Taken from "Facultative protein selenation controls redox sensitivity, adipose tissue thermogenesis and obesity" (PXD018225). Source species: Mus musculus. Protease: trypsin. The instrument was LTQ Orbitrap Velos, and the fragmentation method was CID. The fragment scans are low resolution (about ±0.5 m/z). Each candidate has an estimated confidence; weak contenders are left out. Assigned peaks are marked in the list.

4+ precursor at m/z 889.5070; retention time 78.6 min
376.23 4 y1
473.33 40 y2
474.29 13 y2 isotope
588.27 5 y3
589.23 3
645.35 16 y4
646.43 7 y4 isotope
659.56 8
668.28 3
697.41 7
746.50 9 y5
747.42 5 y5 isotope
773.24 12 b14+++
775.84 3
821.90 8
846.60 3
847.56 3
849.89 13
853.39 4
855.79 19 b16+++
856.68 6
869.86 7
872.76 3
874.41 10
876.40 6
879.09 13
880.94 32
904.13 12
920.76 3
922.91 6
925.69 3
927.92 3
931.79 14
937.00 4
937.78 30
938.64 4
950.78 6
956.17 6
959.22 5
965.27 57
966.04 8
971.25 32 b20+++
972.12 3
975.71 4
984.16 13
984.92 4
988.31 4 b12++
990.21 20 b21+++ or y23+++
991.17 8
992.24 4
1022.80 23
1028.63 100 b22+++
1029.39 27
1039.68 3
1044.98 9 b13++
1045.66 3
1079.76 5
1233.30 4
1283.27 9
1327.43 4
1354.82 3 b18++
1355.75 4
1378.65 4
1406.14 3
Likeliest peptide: (tmt)-K(tmt)PVPPK(tmt)PEDLSVIC(nem)FTSGTTGDPK(tmt)
Probability correct: 0.99
Competing matches: nothing close
Modified residues: a TMT 6/10/11-plex tag on the N-terminus, a TMT 6/10/11-plex tag on K1, a TMT 6/10/11-plex tag on K6, N-ethylmaleimide on C14 and a TMT 6/10/11-plex tag on K24; Molecular formula: C150[13C]16H268N32[15N]4O46S; Monoisotopic mass: 3553.9877 Da; Share of listed intensity explained: 42%; Residues whose order the peaks leave open: K1-V12, F15-T16, S17-G18